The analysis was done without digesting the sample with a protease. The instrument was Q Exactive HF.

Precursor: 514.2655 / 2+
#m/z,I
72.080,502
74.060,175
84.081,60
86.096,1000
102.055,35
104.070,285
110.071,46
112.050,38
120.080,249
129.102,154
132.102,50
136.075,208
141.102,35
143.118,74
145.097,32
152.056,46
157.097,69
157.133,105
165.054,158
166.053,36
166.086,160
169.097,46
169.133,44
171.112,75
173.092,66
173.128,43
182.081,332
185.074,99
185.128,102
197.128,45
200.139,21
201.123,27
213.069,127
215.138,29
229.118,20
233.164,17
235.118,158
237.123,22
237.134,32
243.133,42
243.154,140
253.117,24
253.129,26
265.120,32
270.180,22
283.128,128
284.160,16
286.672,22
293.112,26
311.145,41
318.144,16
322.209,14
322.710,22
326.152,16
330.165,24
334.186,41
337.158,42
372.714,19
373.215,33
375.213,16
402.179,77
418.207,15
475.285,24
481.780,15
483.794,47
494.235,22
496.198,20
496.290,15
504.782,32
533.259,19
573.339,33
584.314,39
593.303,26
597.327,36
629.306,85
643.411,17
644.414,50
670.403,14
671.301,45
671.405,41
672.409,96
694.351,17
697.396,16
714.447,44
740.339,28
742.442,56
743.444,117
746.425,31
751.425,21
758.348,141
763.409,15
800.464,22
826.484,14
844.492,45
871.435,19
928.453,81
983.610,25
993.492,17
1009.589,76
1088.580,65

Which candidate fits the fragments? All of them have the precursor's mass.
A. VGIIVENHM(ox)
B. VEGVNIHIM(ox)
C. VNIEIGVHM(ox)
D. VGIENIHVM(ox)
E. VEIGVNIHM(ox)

Answer: D
The number of matched b and y ions is 6 for A, 3 for B, 3 for C, 10 for D and 4 for E.

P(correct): 0.99
Ion assignments:
166.053: y1
265.120: y2
402.179: y3
629.306: y5
758.348: y6
871.435: y7
928.453: y8
157.097: b2
270.180: b3
763.409: b7
201.123: y2-CH4SO
694.351: y6-CH4SO
740.339: y6-H2O
129.102: a2
494.235: int(ENIH)
72.080: imm(V)
86.096: imm(L/I)
102.055: imm(E)
110.071: imm(H)